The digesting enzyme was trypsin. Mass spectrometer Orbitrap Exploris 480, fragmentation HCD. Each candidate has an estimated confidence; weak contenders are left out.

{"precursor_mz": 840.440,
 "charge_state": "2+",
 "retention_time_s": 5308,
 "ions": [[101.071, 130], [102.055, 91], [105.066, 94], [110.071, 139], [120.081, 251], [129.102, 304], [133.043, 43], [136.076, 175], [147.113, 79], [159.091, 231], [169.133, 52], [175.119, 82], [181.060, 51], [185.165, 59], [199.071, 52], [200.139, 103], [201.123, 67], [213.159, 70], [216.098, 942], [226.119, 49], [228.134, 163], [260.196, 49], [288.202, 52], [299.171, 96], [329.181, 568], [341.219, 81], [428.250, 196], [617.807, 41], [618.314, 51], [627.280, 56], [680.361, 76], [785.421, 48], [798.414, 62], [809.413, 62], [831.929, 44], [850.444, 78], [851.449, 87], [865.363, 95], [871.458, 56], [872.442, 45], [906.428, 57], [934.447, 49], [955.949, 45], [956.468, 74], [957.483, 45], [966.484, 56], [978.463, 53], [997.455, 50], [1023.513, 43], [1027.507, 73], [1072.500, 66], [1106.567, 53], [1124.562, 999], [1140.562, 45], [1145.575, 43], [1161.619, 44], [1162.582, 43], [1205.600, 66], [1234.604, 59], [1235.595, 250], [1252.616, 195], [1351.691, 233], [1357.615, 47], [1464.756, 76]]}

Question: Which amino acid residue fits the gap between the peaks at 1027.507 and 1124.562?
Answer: The step is 97.055; proline (P) has residue mass 97.053 and matches it.

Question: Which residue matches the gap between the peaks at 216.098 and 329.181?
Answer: With a residue mass of 113.084, leucine or isoleucine (L/I) matches the gap of 113.083.

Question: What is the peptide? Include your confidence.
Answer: {"SQIVQPAFESAFDLK": "secure"}

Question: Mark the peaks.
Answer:
mz,ion
1124.562,y10+
216.098,b2+
329.181,b3+
129.102,y1-H2O+
120.081,imm(F)
1235.595,y11-NH3+
1351.691,y12+
428.250,b4+
1252.616,y11+
228.134,int. VQ
101.071,imm(Q)
200.139,int. VQ-CO
102.055,imm(E)
341.219,int. QIV
147.113,y1+
680.361,y6+
956.468,y8+
1027.507,y9+
213.159,int. IV
185.165,int. IV-CO
1234.604,y11-H2O+
871.458,b8+
199.071,b2-NH3+
618.314,y11-H2O++ 13C
226.119,int. QP
260.196,y2+
1140.562,b11-H2O+
831.929,prec-NH3++
617.807,y11-H2O++

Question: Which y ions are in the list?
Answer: y1, y2, y6, y8, y9, y10, y11 and y12.

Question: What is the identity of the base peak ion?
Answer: Peak at m/z 1124.562, assigned y10+: the last 10 residues (PAFESAFDLK), charge 1+.